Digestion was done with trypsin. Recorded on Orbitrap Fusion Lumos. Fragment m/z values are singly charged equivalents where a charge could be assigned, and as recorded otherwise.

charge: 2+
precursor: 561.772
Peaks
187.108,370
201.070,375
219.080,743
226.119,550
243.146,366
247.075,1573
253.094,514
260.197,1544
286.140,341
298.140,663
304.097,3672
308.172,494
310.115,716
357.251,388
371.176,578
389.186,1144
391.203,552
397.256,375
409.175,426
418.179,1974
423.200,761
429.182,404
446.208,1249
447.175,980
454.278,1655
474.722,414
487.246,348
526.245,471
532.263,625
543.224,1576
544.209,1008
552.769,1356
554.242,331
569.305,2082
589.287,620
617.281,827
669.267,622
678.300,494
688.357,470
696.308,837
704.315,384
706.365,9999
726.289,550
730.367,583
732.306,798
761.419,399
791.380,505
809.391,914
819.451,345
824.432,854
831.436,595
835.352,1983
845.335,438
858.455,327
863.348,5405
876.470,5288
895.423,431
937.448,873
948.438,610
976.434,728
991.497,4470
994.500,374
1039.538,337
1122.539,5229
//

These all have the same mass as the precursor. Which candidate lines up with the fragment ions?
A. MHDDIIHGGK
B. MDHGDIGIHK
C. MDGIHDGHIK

Result: C, MDGIHDGHIK.

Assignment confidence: 99%
Peak assignments: a2 = 219.080; b2 = 247.075; internal HD = 253.094; y2 = 260.197; internal DGI = 286.140; b3 = 304.097; internal GIH = 308.172; internal HDG = 310.115; y3 = 397.256; internal DGIH = 423.200; internal HDGH = 447.175; y4 = 454.278; y9-H2O++ = 487.246; a5 = 526.245; precursor-H2O++ = 552.769; b5 = 554.242; y5 = 569.305; b6 = 669.267; y6-H2O = 688.357; y6 = 706.365; b7 = 726.289; y7 = 819.451; a8 = 835.352; b8-H2O = 845.335; y8-H2O = 858.455; b8 = 863.348; y8 = 876.470; a9 = 948.438; b9 = 976.434; y9 = 991.497; precursor = 1122.539